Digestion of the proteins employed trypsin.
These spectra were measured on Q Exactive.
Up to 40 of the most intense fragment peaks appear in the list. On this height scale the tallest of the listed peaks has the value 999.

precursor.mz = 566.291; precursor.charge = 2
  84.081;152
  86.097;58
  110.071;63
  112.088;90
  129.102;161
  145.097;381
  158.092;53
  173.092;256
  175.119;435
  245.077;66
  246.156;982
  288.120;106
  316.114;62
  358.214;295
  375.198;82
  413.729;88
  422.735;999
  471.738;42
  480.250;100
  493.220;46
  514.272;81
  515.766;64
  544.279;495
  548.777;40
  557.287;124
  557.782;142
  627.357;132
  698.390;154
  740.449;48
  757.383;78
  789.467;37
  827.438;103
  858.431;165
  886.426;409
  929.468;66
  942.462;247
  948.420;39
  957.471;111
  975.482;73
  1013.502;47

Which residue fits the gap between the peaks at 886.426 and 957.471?
It works out to 71.045, which fits alanine (A) (residue mass 71.037).

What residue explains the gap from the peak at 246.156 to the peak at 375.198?
A difference of 129.042 is observed; it matches glutamate (E), residue mass 129.043.

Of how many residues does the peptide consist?
The peptide is 10 residues long.

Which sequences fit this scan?
TADEALREAR [confident]

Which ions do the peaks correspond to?
86.097 → imm L/I
112.088 → imm R-NH3
145.097 → a2
158.092 → y1-NH3
173.092 → b2
175.119 → y1
245.077 → int. DE
246.156 → y2
288.120 → b3
316.114 → int. ADE
358.214 → y6++
375.198 → y3
413.729 → y7-H2O++
422.735 → y7++
471.738 → y8-NH3++
480.250 → y8++
514.272 → y4-NH3
515.766 → y9++
557.287 → precursor-H2O++
557.782 → precursor-NH3++
627.357 → y5-NH3
698.390 → y6-NH3
757.383 → b7
827.438 → y7-NH3
858.431 → a8
886.426 → b8
929.468 → a9
942.462 → y8-NH3
957.471 → b9
1013.502 → y9-NH3

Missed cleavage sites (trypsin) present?
The missed-cleavage count is 1, with no cut after R7.

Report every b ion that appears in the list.
b2, b3, b7, b8 and b9.